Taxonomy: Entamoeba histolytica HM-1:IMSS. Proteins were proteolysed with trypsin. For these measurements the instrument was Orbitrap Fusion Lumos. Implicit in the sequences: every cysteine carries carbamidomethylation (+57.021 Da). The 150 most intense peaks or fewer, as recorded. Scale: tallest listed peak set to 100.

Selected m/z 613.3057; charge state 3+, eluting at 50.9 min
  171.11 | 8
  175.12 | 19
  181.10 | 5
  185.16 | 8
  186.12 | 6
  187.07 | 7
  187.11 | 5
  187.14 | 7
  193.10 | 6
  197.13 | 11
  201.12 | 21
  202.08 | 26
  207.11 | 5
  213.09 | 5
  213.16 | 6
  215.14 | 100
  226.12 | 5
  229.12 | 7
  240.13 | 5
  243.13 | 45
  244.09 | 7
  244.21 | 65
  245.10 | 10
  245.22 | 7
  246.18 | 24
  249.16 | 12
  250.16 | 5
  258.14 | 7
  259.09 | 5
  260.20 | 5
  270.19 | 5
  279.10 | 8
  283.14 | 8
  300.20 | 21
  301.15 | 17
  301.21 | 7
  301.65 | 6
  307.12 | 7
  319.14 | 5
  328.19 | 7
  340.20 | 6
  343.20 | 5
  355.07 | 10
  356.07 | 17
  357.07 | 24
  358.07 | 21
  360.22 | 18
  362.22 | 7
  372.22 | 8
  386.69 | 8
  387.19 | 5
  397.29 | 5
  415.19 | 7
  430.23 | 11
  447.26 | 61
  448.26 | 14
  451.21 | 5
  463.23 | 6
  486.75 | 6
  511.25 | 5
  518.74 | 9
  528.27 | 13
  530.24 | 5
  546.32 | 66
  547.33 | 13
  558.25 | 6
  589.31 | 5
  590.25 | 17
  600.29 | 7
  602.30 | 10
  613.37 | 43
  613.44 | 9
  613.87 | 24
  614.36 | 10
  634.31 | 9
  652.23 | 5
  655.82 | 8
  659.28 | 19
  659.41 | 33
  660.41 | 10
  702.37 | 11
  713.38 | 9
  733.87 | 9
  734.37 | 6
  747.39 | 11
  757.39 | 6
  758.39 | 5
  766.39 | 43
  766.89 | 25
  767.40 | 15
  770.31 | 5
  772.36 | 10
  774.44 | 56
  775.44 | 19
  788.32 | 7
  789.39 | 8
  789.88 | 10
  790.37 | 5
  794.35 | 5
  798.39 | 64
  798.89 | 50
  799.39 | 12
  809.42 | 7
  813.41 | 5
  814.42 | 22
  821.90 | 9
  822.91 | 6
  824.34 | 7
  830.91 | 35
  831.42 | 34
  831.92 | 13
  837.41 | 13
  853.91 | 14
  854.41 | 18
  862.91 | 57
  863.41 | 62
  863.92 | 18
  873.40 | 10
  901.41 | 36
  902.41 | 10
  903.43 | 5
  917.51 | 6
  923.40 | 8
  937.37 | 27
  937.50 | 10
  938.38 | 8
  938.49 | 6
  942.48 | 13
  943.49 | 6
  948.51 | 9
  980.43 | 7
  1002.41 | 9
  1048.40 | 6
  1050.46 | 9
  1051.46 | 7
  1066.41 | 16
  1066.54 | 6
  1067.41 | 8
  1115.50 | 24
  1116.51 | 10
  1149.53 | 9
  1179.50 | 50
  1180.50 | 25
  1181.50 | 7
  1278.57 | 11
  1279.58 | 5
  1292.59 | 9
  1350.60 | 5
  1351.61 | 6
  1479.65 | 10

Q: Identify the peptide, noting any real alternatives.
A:
1. LEERPM[Oxidation]EYDIVSNVK (prob. 0.99)

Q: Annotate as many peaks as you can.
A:
  185.16 int IV-28
  187.11 int VS
  201.12 int DI-28
  202.08 int SN
  213.16 int IV
  215.14 a2
  229.12 int DI
  243.13 b2
  245.10 int PM[Oxidation]
  246.18 y2
  259.09 int EE
  279.10 int YD
  283.14 int VSN-18
  301.15 int VSN
  328.19 int DIV
  343.20 y3-17
  360.22 y3
  386.69 b6^2+
  387.19 b6^2+ isotope
  415.19 int EER
  430.23 y4-17
  447.26 y4
  448.26 y4 isotope
  451.21 b7^2+
  511.25 b4-17
  528.27 b4
  530.24 int ERPM[Oxidation]
  546.32 y5
  547.33 y5 isotope
  590.25 b9^2+
  652.23 int PM[Oxidation]EYD
  655.82 y11^2+
  659.41 y6
  660.41 y6 isotope
  733.87 y12^2+
  734.37 y12^2+ isotope
  766.39 y13-64^2+
  766.89 y13-64^2+ isotope
  767.40 y13-64^2+ 2nd isotope
  772.36 b6
  774.44 y7
  775.44 y7 isotope
  789.39 y13-18^2+
  789.88 y13-17^2+
  798.39 y13^2+
  798.89 y13^2+ isotope
  799.39 y13^2+ 2nd isotope
  830.91 y14-64^2+
  831.42 y14-64^2+ isotope
  831.92 y14-64^2+ 2nd isotope
  837.41 b7-64
  853.91 y14-18^2+
  854.41 y14-18^2+ isotope
  862.91 y14^2+
  863.41 y14^2+ isotope
  863.92 y14^2+ 2nd isotope
  901.41 b7
  902.41 b7 isotope
  937.50 y8
  1066.54 y9
  1115.50 b9-64
  1116.51 b9-64 isotope
  1179.50 b9
  1180.50 b9 isotope
  1181.50 b9 2nd isotope
  1292.59 b10

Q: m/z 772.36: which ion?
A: You are looking at b6 at m/z 772.36, which corresponds to the first 6 residues (LEERPM), charge 1+.

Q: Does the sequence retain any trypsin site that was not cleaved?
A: Zero.

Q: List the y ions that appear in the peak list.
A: y2, y3, y4, y5, y6, y7, y8, y9, y11, y12, y13 and y14.